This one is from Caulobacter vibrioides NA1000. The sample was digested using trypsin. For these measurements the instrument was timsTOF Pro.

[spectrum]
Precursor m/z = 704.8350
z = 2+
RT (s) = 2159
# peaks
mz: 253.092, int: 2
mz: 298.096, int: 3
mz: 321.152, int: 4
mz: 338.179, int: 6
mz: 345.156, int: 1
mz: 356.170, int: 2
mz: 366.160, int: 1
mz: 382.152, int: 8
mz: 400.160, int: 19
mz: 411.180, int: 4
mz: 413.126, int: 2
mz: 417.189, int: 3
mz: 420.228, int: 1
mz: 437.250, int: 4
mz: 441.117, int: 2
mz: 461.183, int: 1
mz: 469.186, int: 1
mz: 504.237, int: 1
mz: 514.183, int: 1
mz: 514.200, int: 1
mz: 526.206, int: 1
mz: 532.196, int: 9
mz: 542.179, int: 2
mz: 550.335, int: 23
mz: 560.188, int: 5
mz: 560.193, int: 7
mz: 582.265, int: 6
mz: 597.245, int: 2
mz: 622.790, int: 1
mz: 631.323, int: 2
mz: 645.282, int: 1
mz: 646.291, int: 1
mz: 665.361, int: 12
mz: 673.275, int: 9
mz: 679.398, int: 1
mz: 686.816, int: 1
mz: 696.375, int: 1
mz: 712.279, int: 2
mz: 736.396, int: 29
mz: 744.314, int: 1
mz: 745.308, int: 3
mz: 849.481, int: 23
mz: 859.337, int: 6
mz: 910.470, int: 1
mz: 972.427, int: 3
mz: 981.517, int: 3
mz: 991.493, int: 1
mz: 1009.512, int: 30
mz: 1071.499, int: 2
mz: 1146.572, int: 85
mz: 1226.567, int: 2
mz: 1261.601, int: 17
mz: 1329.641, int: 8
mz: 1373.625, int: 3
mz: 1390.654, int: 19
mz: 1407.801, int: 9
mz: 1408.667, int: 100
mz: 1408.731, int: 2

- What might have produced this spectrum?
  FDHC(cam)LADLVYR
Posterior probability: 99%

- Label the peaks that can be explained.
  int. DH = 253.092 | int. HC(cam) = 298.096 | y2-NH3 = 321.152 | y2 = 338.179 | int. C(cam)LA = 345.156 | b3-H2O = 382.152 | b3 = 400.160 | int. HC(cam)L = 411.180 | int. DHC(cam) = 413.126 | y3-NH3 = 420.228 | y3 = 437.250 | int. DHC(cam)L = 526.206 | a4 = 532.196 | b4-H2O = 542.179 | y4 = 550.335 | b4 = 560.193 | y10-NH3^2+ = 622.790 | a5 = 645.282 | y5 = 665.361 | b5 = 673.275 | y6 = 736.396 | b6 = 744.314 | y7 = 849.481 | b7 = 859.337 | b8 = 972.427 | y8-H2O = 991.493 | y8 = 1009.512 | b9 = 1071.499 | y9 = 1146.572 | y10 = 1261.601 | p = 1408.667

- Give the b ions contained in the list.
  b3, b4, b5, b6, b7, b8 and b9.

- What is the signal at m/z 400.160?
  m/z 400.160: b3, the first 3 residues (FDH), charge 1+.